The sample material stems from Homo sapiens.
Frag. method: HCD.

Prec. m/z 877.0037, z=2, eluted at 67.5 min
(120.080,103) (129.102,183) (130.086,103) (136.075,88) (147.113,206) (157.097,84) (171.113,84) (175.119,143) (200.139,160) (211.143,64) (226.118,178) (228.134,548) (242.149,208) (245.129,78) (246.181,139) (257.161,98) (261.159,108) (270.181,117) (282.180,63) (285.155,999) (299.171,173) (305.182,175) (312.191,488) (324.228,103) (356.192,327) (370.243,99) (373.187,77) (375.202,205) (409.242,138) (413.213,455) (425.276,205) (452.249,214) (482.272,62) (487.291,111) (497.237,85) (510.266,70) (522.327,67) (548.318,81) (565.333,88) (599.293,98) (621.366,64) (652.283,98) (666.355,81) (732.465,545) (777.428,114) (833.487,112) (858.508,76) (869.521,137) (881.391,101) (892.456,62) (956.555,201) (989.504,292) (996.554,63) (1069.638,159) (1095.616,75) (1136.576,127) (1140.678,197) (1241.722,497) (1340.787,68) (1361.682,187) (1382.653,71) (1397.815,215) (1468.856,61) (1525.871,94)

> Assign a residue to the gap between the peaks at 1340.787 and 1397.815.
Measured gap 57.028 versus residue mass 57.021: a match to glycine (G).

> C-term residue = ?
Lysine (K).

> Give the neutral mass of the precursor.
In daltons, 1751.993, from (m/z − 1.00728) × 2.

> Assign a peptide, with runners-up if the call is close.
1. [+43.0058]-ALGAGVTALSHPLLYVK | 99%

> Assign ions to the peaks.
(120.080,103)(?) (129.102,183)(y1-H2O) (130.086,103)(y1-NH3) (136.075,88)(immonium Y) (147.113,206)(y1) (157.097,84)(int GV) (171.113,84)(int LG) (175.119,143)(?) (200.139,160)(a2) (211.143,64)(int PL) (226.118,178)(?) (228.134,548)(b2) (242.149,208)(int LGA) (245.129,78)(?) (246.181,139)(y2) (257.161,98)(a3) (261.159,108)(?) (270.181,117)(?) (282.180,63)(?) (285.155,999)(b3) (299.171,173)(int LGAG) (305.182,175)(?) (312.191,488)(?) (324.228,103)(int PLL) (356.192,327)(b4) (370.243,99)(?) (373.187,77)(?) (375.202,205)(?) (409.242,138)(y3) (413.213,455)(b5) (425.276,205)(?) (452.249,214)(?) (482.272,62)(?) (487.291,111)(int PLLY) (497.237,85)(?) (510.266,70)(?) (522.327,67)(y4) (548.318,81)(?) (565.333,88)(?) (599.293,98)(?) (621.366,64)(y11(2+)) (652.283,98)(?) (666.355,81)(b8-H2O) (732.465,545)(y6) (777.428,114)(?) (833.487,112)(?) (858.508,76)(?) (869.521,137)(y7) (881.391,101)(?) (892.456,62)(?) (956.555,201)(y8) (989.504,292)(?) (996.554,63)(?) (1069.638,159)(y9) (1095.616,75)(?) (1136.576,127)(?) (1140.678,197)(y10) (1241.722,497)(y11) (1340.787,68)(y12) (1361.682,187)(?) (1382.653,71)(?) (1397.815,215)(y13) (1468.856,61)(y14) (1525.871,94)(y15)

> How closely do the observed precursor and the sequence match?
That is an error of -0.3 ppm, since the calculated m/z is 877.0040.

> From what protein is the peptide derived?
Mitochondrial carrier homolog 1 (MTCH1, Q9NZJ7), residues 87 to 103.

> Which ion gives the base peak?
For m/z 285.155, the assignment is b3: the first 3 residues (ALG), charge 1+.